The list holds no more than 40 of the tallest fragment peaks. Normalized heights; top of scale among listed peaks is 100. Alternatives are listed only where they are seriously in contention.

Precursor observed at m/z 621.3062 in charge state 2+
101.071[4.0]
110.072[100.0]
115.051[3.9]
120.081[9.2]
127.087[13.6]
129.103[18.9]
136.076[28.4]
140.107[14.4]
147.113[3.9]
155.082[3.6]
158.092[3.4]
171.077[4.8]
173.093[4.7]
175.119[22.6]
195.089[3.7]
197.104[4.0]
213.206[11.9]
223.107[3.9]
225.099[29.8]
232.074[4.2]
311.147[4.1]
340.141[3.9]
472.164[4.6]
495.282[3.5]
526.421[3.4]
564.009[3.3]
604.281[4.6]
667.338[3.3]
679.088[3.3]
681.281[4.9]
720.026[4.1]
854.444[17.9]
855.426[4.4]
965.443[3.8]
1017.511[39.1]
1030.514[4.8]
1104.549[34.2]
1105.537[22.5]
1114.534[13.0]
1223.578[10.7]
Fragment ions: -
Putative peptide: no peptide assigned

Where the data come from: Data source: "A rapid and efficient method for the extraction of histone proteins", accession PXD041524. Species: Saccharomyces cerevisiae. Digestion was done with trypsin. Instrument = Q Exactive HF.